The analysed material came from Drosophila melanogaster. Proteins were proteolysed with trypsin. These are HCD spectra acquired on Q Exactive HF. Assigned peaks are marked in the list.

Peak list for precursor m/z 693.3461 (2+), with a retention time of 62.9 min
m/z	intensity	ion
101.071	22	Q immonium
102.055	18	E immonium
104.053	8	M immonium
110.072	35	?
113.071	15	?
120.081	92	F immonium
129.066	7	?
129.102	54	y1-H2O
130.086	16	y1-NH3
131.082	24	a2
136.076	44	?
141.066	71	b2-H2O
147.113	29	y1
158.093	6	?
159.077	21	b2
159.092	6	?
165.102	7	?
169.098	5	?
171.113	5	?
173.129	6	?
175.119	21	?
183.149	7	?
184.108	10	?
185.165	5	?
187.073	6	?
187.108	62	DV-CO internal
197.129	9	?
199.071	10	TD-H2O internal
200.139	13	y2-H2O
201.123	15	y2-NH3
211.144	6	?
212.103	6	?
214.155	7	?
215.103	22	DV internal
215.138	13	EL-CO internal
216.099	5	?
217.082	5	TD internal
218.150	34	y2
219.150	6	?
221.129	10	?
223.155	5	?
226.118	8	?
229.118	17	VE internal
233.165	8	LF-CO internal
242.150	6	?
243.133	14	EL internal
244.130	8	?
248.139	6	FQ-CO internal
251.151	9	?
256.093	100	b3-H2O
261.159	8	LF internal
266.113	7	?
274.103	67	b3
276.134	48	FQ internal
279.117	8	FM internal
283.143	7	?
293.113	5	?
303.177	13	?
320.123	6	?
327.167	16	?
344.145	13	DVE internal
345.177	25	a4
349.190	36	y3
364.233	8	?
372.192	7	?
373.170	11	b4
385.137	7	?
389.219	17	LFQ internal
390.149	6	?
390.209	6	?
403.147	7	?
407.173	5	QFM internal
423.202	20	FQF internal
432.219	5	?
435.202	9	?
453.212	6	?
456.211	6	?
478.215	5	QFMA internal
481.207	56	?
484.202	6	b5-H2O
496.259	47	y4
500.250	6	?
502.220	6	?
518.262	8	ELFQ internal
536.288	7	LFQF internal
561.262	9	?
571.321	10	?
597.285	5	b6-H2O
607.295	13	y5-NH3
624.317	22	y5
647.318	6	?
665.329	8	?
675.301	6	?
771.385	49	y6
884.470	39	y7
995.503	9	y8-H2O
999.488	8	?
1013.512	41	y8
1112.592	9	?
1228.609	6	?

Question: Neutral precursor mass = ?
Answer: 1384.678 Da [(m/z − 1.00728) × 2].

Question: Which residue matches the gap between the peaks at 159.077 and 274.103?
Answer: Observed difference: 115.026. Matching residue: aspartate (D). Residue mass: 115.027.

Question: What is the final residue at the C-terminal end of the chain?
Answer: K, that is, lysine.

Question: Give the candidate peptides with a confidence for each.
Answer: GTDVELFQFMAK (0.99)

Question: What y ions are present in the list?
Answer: y1, y2, y3, y4, y5, y6, y7 and y8.

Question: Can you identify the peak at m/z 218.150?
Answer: The peak at m/z 218.150 comes from y2, that is, the last 2 residues (AK), charge 1+.